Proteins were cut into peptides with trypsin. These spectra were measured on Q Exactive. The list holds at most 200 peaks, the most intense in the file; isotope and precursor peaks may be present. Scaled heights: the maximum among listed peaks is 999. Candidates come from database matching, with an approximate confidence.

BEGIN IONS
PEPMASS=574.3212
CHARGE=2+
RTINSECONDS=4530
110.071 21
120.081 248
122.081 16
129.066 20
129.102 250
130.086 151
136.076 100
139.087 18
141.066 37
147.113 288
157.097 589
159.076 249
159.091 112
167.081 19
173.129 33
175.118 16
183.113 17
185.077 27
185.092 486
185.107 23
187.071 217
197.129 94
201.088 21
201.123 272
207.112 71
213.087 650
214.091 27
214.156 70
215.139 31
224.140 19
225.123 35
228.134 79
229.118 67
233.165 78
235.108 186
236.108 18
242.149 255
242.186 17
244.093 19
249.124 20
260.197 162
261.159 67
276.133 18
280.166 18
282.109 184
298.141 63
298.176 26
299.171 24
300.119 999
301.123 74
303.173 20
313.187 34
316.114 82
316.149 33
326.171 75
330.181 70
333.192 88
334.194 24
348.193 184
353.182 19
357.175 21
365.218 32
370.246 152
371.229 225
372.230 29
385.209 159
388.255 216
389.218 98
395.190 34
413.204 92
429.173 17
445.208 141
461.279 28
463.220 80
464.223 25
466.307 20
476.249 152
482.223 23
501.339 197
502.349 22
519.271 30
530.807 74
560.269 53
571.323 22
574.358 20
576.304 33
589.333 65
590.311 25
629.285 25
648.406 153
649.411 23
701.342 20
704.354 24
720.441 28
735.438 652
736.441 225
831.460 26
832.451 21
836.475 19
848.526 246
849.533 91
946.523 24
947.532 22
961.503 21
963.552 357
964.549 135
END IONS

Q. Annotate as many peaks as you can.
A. y1 +K at 147.11, y2 +L at 260.20, y3 +Q at 388.26, y4 +I at 501.34, y5 +F at 648.41, y6 +S at 735.44, y7 +I at 848.53, y8 +D at 963.55, y9 2+ +P at 530.81, b2 +SP at 185.09, b3 +D at 300.12, b4 +I at 413.20, y1-H2O at 129.10, y1-NH3 at 130.09, y2-H2O at 242.19, y3-H2O at 370.25, y3-NH3 at 371.23, y8-NH3 at 946.52, b2-H2O at 167.08, b3-H2O at 282.11, b4-H2O at 395.19, b5-H2O at 482.22, a2 at 157.10, a4 at 385.21, internal-IS-CO at 173.13, internal-IS-H2O at 183.11, internal-IS at 201.12, internal-SF-CO at 207.11, internal-PD at 213.09, internal-IQ-CO at 214.16, internal-DI at 229.12, internal-FI-CO at 233.17, internal-SF at 235.11, internal-IQ at 242.15, internal-FI at 261.16, internal-DIS-H2O at 298.14, internal-DIS at 316.15, internal-PDI at 326.17, internal-ISF-H2O at 330.18, internal-ISF at 348.19, internal-FIQ at 389.22, internal-ISFI at 461.28, internal-DISF at 463.22, internal-SFIQ at 476.25, internal-PDISF at 560.27, imm F at 120.08, internal-PD iso1 at 214.09, b3 iso1 at 301.12, y3-NH3 iso1 at 372.23, internal-DISF iso1 at 464.22, y5 iso1 at 649.41, y6 iso1 at 736.44, y7 iso1 at 849.53, y8-NH3 iso1 at 947.53, y8 iso1 at 964.55

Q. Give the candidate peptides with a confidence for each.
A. SPDISFIQLK
Estimated probability: 99%